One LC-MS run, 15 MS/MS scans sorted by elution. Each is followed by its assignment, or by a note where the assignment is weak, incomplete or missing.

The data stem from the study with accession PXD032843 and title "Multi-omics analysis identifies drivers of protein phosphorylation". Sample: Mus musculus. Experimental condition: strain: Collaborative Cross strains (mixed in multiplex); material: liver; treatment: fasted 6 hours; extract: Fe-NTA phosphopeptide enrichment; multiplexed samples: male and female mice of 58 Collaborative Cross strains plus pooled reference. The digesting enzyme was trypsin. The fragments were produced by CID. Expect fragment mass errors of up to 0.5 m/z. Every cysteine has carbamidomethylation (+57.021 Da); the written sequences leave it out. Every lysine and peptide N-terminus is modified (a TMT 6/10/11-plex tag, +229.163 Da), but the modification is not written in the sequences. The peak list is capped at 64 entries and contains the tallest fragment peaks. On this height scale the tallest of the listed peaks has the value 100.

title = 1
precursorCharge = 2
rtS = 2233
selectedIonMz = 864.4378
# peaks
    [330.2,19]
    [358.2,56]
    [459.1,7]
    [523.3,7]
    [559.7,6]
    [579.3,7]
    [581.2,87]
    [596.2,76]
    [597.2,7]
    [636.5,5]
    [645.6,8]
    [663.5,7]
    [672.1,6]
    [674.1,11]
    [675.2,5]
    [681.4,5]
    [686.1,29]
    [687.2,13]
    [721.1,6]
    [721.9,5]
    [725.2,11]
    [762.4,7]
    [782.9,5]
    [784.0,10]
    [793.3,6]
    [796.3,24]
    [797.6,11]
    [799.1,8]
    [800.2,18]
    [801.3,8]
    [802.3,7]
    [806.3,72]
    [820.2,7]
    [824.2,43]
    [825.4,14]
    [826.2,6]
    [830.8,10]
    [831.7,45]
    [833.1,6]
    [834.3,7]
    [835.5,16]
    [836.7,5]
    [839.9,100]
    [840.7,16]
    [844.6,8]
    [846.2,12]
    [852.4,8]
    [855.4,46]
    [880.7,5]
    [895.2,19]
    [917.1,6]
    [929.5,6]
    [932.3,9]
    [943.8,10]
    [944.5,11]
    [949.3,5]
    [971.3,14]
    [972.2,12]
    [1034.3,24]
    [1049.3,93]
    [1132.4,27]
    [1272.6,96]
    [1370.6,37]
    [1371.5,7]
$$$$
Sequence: QPGS(+79.97)PGVAEPGAPVR - almost certain, 99%
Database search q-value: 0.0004
Explained peaks: 596.2 = y6, 725.2 = y7, 796.3 = y8, 1049.3 = y11, 1370.6 = y14, 358.2 = b1, 932.3 = b7, 1132.4 = b9, 579.3 = y6-NH3, 559.7 = y12-H3PO4^2, 1272.6 = y14-H3PO4, 581.2 = b4-H3PO4, 834.3 = b7-H3PO4, 330.2 = a1, 855.4 = precursor-H2O^2, 597.2 = y6+i, 1371.5 = y14+i

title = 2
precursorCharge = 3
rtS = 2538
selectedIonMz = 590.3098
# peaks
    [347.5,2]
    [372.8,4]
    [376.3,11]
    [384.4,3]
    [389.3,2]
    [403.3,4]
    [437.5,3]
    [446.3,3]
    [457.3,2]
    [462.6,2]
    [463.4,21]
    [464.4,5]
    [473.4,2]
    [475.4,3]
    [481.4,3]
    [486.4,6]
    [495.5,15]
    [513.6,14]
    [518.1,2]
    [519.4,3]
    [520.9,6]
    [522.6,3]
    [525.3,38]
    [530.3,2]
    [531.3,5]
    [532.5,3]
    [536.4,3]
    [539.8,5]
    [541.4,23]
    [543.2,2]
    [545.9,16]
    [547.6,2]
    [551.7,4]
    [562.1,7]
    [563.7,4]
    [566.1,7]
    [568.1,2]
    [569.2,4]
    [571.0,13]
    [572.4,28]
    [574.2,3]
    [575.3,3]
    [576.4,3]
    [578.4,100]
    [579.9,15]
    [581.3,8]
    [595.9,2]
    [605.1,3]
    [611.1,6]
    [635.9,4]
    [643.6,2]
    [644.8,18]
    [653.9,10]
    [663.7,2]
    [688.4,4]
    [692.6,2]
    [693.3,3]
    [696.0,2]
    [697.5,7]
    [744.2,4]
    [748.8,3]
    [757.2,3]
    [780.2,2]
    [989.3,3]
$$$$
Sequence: SLT(+79.97)PPPSSTESK - about even, 60%; or S(+79.97)LTPPPSSTESK - less likely, 35%
Too few site-determining ions to place the modification firmly.
Explained peaks for the first candidate: 376.3 = y1, 463.4 = y2, 693.3 = y4, 531.3 = y8^2, 579.9 = y9^2, 495.5 = b7^2, 653.9 = b10^2, 571.0 = y9-H2O^2, 644.8 = b10-H2O^2, 464.4 = y2+i

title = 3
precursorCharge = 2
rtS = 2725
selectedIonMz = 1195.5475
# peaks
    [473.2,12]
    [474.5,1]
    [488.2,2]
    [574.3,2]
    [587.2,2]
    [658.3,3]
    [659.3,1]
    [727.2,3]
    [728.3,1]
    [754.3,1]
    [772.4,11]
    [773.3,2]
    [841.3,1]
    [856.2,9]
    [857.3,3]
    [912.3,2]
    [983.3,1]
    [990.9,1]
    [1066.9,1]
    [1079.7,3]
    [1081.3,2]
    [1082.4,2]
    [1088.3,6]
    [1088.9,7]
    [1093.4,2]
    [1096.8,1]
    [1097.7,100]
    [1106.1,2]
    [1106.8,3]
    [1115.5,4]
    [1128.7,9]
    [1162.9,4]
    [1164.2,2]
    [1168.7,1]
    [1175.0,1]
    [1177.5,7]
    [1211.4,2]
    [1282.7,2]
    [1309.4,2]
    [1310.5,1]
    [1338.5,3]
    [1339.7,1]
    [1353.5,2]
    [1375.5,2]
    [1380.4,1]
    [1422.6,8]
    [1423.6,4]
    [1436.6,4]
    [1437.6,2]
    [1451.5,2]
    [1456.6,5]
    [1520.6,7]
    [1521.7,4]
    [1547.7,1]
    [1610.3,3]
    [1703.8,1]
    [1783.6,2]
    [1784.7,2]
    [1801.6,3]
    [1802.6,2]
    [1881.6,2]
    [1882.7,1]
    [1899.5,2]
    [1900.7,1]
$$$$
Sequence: EEVAS(+79.97)EPEEAAS(+79.97)PTTPK - almost certain, 98%
Explained peaks: 473.2 = y2, 772.4 = y5, 1436.6 = y11, 587.2 = b3, 1451.5 = b11, 841.3 = y6-H3PO4, 1338.5 = y11-H3PO4, 727.2 = b5-H3PO4, 856.2 = b6-H3PO4, 1082.4 = b8-H3PO4, 1211.4 = b9-H3PO4, 1282.7 = b10-H3PO4, 1353.5 = b11-H3PO4, 1520.6 = b12-H3PO4, 728.3 = b5-H3PO4+i, 773.3 = y5+i, 857.3 = b6-H3PO4+i, 1339.7 = y11-H3PO4+i, 1437.6 = y11+i, 1521.7 = b12-H3PO4+i

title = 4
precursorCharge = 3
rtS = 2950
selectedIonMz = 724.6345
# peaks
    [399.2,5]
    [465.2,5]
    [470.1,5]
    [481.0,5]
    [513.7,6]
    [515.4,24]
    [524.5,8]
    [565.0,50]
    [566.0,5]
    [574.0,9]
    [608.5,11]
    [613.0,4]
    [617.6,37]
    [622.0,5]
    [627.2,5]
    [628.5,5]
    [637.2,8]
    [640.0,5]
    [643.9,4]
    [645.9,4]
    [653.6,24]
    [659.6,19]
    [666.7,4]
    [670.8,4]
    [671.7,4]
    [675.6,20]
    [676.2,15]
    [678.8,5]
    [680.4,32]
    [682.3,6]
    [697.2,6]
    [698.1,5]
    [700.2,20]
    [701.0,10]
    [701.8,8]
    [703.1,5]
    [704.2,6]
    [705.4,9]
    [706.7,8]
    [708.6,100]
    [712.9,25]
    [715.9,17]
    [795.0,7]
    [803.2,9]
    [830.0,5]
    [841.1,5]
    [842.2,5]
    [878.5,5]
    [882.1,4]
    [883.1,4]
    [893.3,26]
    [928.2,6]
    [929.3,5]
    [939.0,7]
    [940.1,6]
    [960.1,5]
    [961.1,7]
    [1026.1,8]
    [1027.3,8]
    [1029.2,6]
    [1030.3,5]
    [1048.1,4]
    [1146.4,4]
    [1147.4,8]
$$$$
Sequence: GYYSPYSVSGS(+79.97)GS(+79.97)TAGSR - less likely, 15%; or GYYSPYSVSGS(+79.97)GSTAGS(+79.97)R - less likely, 15%; or GYYSPYSVSGS(+79.97)GST(+79.97)AGSR - less likely, 10%; or GYYSPYSVS(+79.97)GSGSTAGS(+79.97)R - less likely, 10%; or something unlisted - about even, 50%
Too few site-determining ions to place the modification firmly.
Explained peaks for the first candidate: 470.1 = y9^2, 1026.1 = y10, 513.7 = y10^2, 700.2 = b4, 574.0 = b8^2, 617.6 = b9^2, 682.3 = b4-H2O, 608.5 = b9-H2O^2, 680.4 = b11-H3PO4^2, 708.6 = b12-H3PO4^2, 878.5 = b15-H3PO4^2, 701.0 = b4+i

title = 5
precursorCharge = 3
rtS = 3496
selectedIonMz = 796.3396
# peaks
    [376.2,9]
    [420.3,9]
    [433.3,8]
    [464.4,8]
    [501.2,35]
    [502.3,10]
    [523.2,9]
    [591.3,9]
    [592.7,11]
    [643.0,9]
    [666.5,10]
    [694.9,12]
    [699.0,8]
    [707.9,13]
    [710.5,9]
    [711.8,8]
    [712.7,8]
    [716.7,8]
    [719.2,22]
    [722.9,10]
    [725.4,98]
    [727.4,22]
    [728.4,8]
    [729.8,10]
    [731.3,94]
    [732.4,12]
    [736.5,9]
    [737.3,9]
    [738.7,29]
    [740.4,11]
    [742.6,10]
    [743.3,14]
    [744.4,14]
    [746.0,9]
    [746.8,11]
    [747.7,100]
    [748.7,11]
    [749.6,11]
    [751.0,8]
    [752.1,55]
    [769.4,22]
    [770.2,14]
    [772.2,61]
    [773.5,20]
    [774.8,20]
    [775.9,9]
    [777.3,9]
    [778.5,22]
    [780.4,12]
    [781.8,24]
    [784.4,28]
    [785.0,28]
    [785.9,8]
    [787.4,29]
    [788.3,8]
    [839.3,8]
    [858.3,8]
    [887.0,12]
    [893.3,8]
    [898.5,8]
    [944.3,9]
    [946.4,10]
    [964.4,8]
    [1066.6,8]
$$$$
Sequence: TAVPQLSEGDGYS(+79.97)SENTS(+79.97)R - less likely, 15%; or TAVPQLSEGDGYS(+79.97)S(+79.97)ENTSR - less likely, 15%; or TAVPQLSEGDGYSS(+79.97)ENTS(+79.97)R - less likely, 10%; or TAVPQLSEGDGYS(+79.97)SENT(+79.97)SR - less likely, 10%; or something unlisted - about even, 50%
Too few site-determining ions to place the modification firmly.
Explained peaks for the first candidate: 731.3 = y12^2, 501.2 = b3, 839.3 = b6, 643.0 = b11^2, 502.3 = b3+i

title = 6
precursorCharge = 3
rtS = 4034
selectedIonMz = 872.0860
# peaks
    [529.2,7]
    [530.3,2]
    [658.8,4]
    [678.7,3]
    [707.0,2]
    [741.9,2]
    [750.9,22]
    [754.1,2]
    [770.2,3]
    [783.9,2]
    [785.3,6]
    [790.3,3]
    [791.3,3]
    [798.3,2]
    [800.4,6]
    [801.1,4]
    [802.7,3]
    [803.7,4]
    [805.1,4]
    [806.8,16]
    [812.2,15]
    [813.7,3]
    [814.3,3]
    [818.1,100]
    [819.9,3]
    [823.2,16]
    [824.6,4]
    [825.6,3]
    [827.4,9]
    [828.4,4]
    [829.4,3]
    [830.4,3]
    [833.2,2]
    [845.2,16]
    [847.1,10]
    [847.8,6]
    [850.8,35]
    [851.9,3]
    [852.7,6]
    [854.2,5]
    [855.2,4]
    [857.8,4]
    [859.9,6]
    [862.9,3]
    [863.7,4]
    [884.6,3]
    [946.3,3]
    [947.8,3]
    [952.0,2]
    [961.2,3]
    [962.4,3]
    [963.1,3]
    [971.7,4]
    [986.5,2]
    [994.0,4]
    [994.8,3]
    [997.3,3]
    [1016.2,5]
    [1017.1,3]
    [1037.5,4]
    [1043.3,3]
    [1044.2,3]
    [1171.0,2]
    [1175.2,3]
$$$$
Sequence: LADAM(+15.99)AES(+79.97)PSRDVVGSGTELQR - almost certain, 98%
Explained peaks: 847.1 = y8, 946.3 = y9, 750.9 = y14^2, 529.2 = b3, 818.1 = b6, 678.7 = b11-H3PO4^2, 986.5 = b18-H3PO4^2, 530.3 = b3+i

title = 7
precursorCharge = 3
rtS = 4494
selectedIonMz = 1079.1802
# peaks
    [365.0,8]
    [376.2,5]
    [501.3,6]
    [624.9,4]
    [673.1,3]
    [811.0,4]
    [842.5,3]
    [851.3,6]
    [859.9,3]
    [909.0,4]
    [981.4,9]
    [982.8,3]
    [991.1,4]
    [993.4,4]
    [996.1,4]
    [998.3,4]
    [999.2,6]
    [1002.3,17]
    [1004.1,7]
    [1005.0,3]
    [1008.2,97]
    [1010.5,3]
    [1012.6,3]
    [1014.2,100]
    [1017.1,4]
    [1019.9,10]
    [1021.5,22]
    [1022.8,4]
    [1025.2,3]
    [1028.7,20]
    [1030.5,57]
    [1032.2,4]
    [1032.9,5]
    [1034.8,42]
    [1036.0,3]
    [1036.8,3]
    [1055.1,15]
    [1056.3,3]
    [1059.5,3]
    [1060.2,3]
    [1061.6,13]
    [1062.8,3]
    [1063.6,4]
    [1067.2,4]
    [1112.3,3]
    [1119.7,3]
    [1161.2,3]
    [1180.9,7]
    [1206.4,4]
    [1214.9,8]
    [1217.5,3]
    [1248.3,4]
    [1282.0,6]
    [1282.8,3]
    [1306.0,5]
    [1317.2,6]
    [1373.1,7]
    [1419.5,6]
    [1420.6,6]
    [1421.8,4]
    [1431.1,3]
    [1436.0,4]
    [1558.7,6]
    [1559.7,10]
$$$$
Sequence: VAGSEGSSSTLVDYTS(+79.97)TSSTGGS(+79.97)PVRK - less likely, 25%; or VAGSEGSSSTLVDYTSTS(+79.97)STGGS(+79.97)PVRK - less likely, 15%; or VAGSEGSSSTLVDYTST(+79.97)SSTGGS(+79.97)PVRK - less likely, 10%; or VAGSEGSSSTLVDYTSTSS(+79.97)TGGS(+79.97)PVRK - less likely, 10%; or something unlisted - about even, 40%
Too few site-determining ions to place the modification firmly.
Explained peaks for the first candidate: 376.2 = y1, 909.0 = y14^2, 1282.0 = y22^2, 842.5 = b15^2, 1019.9 = b18^2, 1012.6 = y8-H3PO4, 859.9 = y14-H3PO4^2, 1161.2 = y20-H3PO4^2, 1014.2 = b19-H3PO4^2

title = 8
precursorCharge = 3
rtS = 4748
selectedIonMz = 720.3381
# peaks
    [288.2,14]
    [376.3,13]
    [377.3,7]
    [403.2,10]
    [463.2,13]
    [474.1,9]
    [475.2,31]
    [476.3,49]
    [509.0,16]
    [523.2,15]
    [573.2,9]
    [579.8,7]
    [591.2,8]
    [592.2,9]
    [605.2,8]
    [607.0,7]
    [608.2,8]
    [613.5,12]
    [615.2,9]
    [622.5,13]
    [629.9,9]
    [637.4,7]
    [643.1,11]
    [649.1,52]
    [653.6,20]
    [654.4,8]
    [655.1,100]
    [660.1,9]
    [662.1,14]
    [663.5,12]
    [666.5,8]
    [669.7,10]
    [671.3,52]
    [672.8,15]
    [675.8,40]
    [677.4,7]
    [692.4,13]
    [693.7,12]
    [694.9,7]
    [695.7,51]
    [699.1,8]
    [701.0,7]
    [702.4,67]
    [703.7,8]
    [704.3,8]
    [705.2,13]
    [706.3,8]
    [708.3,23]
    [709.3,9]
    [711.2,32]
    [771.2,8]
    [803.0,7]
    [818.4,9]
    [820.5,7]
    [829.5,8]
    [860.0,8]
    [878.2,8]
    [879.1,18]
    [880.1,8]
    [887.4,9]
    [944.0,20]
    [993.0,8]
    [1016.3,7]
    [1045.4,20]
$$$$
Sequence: LPSGS(+79.97)GPAS(+79.97)PTTGSAVDIR - about even, 50%; or LPS(+79.97)GSGPAS(+79.97)PTTGSAVDIR - about even, 40%
Too few site-determining ions to place the modification firmly.
Explained peaks for the first candidate: 288.2 = y2, 403.2 = y3, 573.2 = y5, 818.4 = y8, 509.0 = y10^2, 592.2 = y11^2, 705.2 = y14^2, 671.3 = b11^2, 829.5 = b15^2, 879.1 = b16^2, 993.0 = b18^2, 523.2 = b9-H3PO4^2, 622.5 = b11-H3PO4^2, 672.8 = b12-H3PO4^2, 820.5 = b15-H2O^2, 944.0 = b18-H3PO4^2, 887.4 = b7-H2O or b17-H3PO4^2

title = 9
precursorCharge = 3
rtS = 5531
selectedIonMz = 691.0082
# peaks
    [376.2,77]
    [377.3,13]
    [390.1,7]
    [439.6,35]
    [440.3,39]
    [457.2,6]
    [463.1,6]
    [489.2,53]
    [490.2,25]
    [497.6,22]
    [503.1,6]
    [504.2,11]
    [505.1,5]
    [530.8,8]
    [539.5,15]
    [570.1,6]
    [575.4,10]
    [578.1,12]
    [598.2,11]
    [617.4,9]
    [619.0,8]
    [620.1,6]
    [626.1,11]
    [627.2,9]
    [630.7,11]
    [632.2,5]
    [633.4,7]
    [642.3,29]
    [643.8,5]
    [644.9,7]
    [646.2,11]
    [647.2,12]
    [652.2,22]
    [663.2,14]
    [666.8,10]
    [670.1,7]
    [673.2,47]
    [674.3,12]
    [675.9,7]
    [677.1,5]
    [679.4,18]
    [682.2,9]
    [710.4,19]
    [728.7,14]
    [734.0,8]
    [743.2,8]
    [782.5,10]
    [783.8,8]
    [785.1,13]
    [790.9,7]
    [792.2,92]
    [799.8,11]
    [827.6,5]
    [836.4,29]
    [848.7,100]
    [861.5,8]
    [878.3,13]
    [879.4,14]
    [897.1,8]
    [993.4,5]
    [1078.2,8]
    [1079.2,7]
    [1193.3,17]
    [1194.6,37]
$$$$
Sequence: SVSSSS(+79.97)SFDPEYIK - less likely, 30%; or SVSS(+79.97)SSSFDPEYIK - less likely, 20%; or SVSSS(+79.97)SSFDPEYIK - less likely, 20%; or SVSSSSS(+79.97)FDPEYIK - less likely, 15%; or something unlisted - less likely, 15%
Too few site-determining ions to place the modification firmly.
Explained peaks for the first candidate: 376.2 = y1, 489.2 = y2, 652.2 = y3, 878.3 = y5, 439.6 = y5^2, 993.4 = y6, 785.1 = y11^2, 503.1 = b3, 1078.2 = b8, 539.5 = b8^2, 1193.3 = b9, 710.4 = b11^2, 792.2 = b12^2, 848.7 = b13^2, 457.2 = b7-H2O^2, 530.8 = b8-H2O^2, 377.3 = y1+i

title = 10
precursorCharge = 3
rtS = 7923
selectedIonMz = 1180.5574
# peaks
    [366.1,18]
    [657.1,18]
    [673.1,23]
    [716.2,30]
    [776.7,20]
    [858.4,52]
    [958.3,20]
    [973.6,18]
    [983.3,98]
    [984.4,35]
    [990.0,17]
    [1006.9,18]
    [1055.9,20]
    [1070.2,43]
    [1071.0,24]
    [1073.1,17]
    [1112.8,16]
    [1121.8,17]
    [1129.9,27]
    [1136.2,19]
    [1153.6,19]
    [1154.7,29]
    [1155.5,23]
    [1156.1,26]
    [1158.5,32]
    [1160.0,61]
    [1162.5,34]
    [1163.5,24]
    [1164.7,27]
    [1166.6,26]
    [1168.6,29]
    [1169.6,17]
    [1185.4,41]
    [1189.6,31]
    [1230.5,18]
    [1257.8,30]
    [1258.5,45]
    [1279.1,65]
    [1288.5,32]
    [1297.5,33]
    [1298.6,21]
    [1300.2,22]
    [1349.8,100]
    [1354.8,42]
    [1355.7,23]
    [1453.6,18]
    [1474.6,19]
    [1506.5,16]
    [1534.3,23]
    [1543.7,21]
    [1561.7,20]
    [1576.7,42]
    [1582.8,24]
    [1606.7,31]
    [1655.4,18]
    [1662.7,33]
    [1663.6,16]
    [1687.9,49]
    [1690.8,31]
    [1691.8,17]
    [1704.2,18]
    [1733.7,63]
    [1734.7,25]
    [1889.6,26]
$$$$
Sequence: WLNDAENLSSDSTASS(+79.97)PSALNSPGLGAEGLNR - about even, 50%; or WLNDAENLSSDSTAS(+79.97)SPSALNSPGLGAEGLNR - less likely, 15%; or WLNDAENLSSDST(+79.97)ASSPSALNSPGLGAEGLNR - less likely, 10%; or WLNDAENLSSDSTASSPS(+79.97)ALNSPGLGAEGLNR - less likely, 5%; or something unlisted - less likely, 20%
Too few site-determining ions to place the modification firmly.
Explained peaks for the first candidate: 716.2 = y7, 983.3 = y10, 1070.2 = y11, 1297.5 = y13, 776.7 = y16^2, 990.0 = y20^2, 1506.5 = y30^2, 958.3 = b6, 1474.6 = b11, 1561.7 = b12, 1662.7 = b13, 1733.7 = b14, 1121.8 = b19^2, 1279.1 = b22^2, 1889.6 = b16-H3PO4, 1073.1 = b19-H3PO4^2, 1112.8 = b19-H2O^2, 1129.9 = b20-H3PO4^2, 1230.5 = b22-H3PO4^2, 1185.4 = b8 or y25-H3PO4^2, 984.4 = y10+i, 1298.6 = y13+i, 1663.6 = b13+i, 1734.7 = b14+i

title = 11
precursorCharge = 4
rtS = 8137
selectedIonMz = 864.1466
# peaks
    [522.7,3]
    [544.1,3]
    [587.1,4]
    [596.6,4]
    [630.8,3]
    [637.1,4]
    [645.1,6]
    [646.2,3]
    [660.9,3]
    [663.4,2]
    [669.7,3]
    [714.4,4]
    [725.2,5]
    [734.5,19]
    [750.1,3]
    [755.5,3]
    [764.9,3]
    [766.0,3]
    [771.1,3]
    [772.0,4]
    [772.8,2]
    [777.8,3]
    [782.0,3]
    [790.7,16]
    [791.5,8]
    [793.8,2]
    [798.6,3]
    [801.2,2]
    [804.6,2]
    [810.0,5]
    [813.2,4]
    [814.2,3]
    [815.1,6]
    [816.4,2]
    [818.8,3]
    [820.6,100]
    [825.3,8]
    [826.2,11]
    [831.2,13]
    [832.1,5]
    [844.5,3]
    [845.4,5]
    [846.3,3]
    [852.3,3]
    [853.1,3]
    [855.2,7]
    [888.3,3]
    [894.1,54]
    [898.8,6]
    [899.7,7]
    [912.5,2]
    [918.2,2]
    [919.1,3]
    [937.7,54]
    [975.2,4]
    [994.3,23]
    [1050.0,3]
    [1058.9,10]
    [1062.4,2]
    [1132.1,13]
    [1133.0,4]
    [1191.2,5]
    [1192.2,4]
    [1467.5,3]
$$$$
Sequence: GGEATWSGSEFEISFPDS(+79.97)PGAQAQADHLPR - almost certain, 98%
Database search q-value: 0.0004
Explained peaks: 637.1 = y5, 820.6 = y15^2, 894.1 = y16^2, 937.7 = y17^2, 1058.9 = y19^2, 1132.1 = y20^2, 544.1 = b4, 645.1 = b5, 831.2 = b6, 918.2 = b7, 975.2 = b8, 1062.4 = b9, 1467.5 = b12, 734.5 = b12^2, 790.7 = b13^2, 888.3 = y17-H3PO4^2, 994.3 = y18^2 or y27^3, 646.2 = b5+i, 832.1 = b6+i

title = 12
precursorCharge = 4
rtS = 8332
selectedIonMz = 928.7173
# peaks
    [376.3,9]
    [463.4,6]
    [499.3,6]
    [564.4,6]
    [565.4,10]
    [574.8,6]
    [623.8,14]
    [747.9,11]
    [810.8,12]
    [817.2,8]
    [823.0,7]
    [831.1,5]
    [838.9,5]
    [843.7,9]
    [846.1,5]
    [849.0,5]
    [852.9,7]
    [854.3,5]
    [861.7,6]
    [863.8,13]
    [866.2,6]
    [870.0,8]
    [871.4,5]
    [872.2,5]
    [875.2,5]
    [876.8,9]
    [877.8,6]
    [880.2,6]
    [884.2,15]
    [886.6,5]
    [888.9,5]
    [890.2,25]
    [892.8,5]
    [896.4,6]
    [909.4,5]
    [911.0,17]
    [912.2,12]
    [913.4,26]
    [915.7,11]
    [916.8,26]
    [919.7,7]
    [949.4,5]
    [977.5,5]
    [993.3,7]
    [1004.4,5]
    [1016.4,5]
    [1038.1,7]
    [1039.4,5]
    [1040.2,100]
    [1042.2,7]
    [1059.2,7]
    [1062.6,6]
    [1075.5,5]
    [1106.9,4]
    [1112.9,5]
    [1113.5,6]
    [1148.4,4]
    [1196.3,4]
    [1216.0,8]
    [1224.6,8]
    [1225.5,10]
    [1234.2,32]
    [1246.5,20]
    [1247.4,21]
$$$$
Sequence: VGLPS(+79.97)PSSLVPGGSSQLSGNGNSATTGPSGSTTSK - about even, 45%; or VGLPSPS(+79.97)SLVPGGSSQLSGNGNSATTGPSGSTTSK - less likely, 5%; or VGLPSPSS(+79.97)LVPGGSSQLSGNGNSATTGPSGSTTSK - less likely, 5%; or something unlisted - about even, 45%
Too few site-determining ions to place the modification firmly.
Explained peaks for the first candidate: 376.3 = y1, 463.4 = y2, 564.4 = y3, 896.4 = y7, 876.8 = y17^2, 499.3 = b3, 1246.5 = b10, 1224.6 = y25-H2O^2

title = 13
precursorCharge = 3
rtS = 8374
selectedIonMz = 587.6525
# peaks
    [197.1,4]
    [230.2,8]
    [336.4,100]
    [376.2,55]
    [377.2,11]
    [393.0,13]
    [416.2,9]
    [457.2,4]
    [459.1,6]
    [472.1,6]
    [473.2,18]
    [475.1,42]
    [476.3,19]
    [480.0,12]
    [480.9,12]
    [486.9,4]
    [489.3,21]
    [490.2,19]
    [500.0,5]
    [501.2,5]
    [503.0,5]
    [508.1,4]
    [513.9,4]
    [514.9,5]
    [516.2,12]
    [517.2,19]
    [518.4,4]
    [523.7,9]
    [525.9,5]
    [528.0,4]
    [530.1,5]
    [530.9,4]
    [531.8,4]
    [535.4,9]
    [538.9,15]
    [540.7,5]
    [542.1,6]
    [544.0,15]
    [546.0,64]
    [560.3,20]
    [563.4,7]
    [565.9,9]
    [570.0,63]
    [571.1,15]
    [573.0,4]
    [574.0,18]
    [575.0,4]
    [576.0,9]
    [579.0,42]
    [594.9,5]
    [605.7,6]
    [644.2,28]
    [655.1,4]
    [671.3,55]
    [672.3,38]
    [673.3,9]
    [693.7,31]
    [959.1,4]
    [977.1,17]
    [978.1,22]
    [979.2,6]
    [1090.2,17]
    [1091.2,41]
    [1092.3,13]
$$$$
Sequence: TNSMS(+79.97)FLPVVK - more likely than not, 75%; or TNS(+79.97)MSFLPVVK - less likely, 15%; or T(+79.97)NSMSFLPVVK - less likely, 5%
Too few site-determining ions to place the modification firmly.
Explained peaks for the first candidate: 376.2 = y1, 475.1 = y2, 574.0 = y3, 671.3 = y4, 336.4 = y4^2, 393.0 = y5^2, 977.1 = b6, 489.3 = b6^2, 1090.2 = b7, 546.0 = b7^2, 693.7 = b10^2, 540.7 = y7-H2O^2, 959.1 = b6-H2O, 480.0 = b6-H2O^2, 594.9 = b9-H3PO4^2, 644.2 = b10-H3PO4^2 or b9^2, 377.2 = y1+i, 575.0 = y3+i

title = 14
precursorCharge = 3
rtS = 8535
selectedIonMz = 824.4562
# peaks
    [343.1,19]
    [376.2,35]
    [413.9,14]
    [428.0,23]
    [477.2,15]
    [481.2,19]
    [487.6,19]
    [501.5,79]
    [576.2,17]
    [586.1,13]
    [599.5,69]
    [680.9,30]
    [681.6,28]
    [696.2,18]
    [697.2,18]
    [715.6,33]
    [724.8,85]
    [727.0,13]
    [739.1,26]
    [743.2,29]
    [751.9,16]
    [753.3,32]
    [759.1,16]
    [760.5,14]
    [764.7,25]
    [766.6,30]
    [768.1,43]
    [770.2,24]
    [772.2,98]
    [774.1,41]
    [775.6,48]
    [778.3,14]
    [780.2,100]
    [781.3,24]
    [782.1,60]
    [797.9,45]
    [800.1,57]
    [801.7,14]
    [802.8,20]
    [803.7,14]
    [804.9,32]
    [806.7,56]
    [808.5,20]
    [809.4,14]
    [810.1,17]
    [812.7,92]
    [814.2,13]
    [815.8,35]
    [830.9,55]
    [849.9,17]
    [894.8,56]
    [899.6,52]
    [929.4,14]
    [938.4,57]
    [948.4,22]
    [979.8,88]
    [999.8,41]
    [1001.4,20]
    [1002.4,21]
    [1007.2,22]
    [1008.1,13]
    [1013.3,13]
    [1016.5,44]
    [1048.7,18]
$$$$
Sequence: GKPIFPVYSLVQSSS(+79.97)PAR - more likely than not, 70%; or GKPIFPVYSLVQSS(+79.97)SPAR - less likely, 15%; or GKPIFPVYSLVQS(+79.97)SSPAR - less likely, 10%
Too few site-determining ions to place the modification firmly.
Explained peaks for the first candidate: 343.1 = y3, 428.0 = b4^2, 501.5 = b5^2, 599.5 = b7^2, 680.9 = b8^2, 724.8 = b9^2, 830.9 = b11^2, 894.8 = b12^2, 938.4 = b13^2, 760.5 = y14-H3PO4^2

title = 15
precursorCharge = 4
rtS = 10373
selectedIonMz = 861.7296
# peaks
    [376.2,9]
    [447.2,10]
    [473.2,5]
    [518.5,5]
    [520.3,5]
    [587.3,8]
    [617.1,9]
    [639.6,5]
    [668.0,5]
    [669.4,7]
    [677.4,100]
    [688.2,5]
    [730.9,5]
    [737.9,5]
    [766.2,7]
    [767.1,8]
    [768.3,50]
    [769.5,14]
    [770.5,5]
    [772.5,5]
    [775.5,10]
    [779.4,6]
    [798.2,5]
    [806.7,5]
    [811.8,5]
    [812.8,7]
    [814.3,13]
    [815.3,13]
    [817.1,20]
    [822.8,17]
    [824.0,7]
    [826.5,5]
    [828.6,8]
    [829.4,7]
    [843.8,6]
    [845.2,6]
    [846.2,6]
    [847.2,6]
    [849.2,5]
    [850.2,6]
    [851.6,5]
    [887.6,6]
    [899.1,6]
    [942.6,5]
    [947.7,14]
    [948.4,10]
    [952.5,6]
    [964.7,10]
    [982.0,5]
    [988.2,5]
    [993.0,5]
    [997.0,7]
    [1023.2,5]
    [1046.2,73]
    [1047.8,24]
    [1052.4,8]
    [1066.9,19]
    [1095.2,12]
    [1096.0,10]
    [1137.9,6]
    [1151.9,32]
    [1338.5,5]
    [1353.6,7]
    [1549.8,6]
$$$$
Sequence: LLQQQQATNVPVPPAPSS(+79.97)PPPLWAGLAK - more likely than not, 75%; or LLQQQQATNVPVPPAPS(+79.97)SPPPLWAGLAK - less likely, 10%
Too few site-determining ions to place the modification firmly.
Explained peaks for the first candidate: 376.2 = y1, 447.2 = y2, 617.1 = y4, 688.2 = y5, 767.1 = y12^2, 1046.2 = y18^2, 1353.6 = b10, 677.4 = b10^2, 1549.8 = b12, 775.5 = b12^2, 997.0 = y18-H3PO4^2, 947.7 = b16-H2O^2 or y16^2